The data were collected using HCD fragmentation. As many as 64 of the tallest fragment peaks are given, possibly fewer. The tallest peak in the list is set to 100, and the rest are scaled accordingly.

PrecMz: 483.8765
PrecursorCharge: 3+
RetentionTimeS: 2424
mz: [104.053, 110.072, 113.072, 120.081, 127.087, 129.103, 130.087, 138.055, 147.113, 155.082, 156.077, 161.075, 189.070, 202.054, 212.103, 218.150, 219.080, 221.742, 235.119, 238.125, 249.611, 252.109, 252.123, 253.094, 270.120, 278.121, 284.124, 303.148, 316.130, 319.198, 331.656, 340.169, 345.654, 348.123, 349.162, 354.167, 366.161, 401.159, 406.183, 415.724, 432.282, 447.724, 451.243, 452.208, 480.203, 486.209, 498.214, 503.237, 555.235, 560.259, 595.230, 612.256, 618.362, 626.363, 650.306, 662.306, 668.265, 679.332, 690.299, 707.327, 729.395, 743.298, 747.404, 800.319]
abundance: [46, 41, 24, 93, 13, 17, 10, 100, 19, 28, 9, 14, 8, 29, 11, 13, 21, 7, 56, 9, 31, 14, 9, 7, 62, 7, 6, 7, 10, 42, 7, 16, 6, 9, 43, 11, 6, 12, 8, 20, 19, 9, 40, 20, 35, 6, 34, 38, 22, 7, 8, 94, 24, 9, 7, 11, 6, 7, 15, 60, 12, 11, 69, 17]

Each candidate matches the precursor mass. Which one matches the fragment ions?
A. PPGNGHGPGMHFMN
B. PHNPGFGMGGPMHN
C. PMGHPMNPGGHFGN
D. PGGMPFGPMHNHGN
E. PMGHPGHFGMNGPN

Choice B (PHNPGFGMGGPMHN). In terms of matched b and y ions, the counts are 1 for A, 16 for B, 0 for C, 2 for D and 0 for E.

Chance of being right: 0.99
Fragment matches: 270.120 (y2), 401.159 (y3), 498.214 (y4), 249.611 (y4^2), 555.235 (y5), 278.121 (y5^2), 612.256 (y6), 743.298 (y7), 800.319 (y8), 235.119 (b2), 349.162 (b3), 503.237 (b5), 252.123 (b5^2), 650.306 (b6), 707.327 (b7), 354.167 (b7^2), 252.109 (y2-H2O), 253.094 (y2-NH3), 480.203 (y4-H2O), 595.230 (y6-NH3), 486.209 (b5-NH3), 690.299 (b7-NH3), 345.654 (b7-NH3^2), 679.332 (a7), 127.087 (int(PG-CO)), 155.082 (int(PG)), 161.075 (int(GM-CO)), 189.070 (int(GM)), 212.103 (int(NP)), 366.161 (int(PMH)), 406.183 (int(HNPG)), 104.053 (imm. M), 110.072 (imm. H), 120.081 (imm. F)
Likely interfering peptide: AM[Oxidation]EWITAK (2+), giving 147.113 (y1), 218.150 (y2), 219.080 (b2), 319.198 (y3), 348.123 (b3), 432.282 (y4), 618.362 (y5), 747.404 (y6)